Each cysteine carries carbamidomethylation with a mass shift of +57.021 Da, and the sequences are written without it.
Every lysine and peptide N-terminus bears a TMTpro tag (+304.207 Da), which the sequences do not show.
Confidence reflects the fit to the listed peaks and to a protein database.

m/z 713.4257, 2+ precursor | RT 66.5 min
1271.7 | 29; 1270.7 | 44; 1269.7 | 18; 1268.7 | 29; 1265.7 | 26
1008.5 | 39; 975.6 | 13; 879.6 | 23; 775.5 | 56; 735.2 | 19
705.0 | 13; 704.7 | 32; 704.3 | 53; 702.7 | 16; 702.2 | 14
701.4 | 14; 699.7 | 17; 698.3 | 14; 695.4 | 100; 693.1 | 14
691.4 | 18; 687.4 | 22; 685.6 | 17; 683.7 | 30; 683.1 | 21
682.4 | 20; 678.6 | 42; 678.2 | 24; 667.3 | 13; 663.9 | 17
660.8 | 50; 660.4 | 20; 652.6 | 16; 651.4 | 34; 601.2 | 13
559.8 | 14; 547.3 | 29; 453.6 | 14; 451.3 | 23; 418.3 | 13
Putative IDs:
- LELDAEK [0.98]
Theoretical neutral mass: 1424.8372 Da
Precursor error: -0.2 ppm
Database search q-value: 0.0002
From protein: serine-type D-Ala-D-Ala carboxypeptidase (KY5_3489c, A0A291QAI1)
Ions assigned: b4 at 775.5 | precursor-H2O++ at 704.3 | y6 at 1008.5 | y3 at 651.4 | b2 at 547.3 | y1 at 451.3 | y5 at 879.6 | b3 at 660.4 | y3 M+1 at 652.6 | b1 at 418.3 | b6 at 975.6

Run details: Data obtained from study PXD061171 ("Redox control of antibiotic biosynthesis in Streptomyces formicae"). Sample from Streptomyces formicae. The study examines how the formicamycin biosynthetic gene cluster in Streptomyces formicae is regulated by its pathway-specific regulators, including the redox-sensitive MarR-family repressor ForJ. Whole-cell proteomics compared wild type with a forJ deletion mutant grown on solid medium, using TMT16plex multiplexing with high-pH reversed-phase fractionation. Experimental condition: material: whole-cell biomass; medium: SFM agar; time: 5 days growth. The protease used was trypsin. MS2 spectra: CID, acquired on Orbitrap Eclipse. Fragments were measured at unit resolution, so match them within 0.5 m/z.